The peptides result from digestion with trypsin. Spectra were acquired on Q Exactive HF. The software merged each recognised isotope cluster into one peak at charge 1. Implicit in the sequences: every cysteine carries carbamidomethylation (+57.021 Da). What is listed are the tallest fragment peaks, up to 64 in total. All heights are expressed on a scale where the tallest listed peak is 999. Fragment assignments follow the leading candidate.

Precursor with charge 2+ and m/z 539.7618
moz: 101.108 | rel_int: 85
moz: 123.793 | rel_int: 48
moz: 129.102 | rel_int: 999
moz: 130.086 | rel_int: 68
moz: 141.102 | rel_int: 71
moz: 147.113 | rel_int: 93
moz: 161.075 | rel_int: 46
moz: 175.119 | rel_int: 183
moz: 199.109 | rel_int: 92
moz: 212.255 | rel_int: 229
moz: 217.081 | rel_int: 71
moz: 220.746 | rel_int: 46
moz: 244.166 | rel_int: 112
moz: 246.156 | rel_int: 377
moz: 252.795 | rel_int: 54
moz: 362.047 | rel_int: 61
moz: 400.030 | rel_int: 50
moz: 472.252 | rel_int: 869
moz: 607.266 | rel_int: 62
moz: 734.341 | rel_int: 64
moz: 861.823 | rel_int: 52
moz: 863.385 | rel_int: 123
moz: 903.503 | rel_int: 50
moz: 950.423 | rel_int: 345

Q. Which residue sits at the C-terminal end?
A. That is arginine (R).

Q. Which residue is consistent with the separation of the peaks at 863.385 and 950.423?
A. Observed 87.038, residue mass 87.032, matched to serine (S).

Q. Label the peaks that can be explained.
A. 175.119 [y1 +R], 246.156 [y2 +A], 472.252 [y4 +PE], 734.341 [y6 +FD], 863.385 [y7 +E], 950.423 [y8 +S], 607.266 [b5], 199.109 [b2-NH3], 101.108 [a1], 217.081 [internal SE]

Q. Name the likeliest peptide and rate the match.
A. KSEFDPEAR
Estimated confidence: firm
Other contenders: -

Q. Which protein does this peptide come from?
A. DNA topoisomerase (topB, Q0K5G1), residues 244 to 252.

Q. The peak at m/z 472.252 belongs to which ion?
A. m/z 472.252 is due to y4, that is, the last 4 residues (PEAR), charge 1+.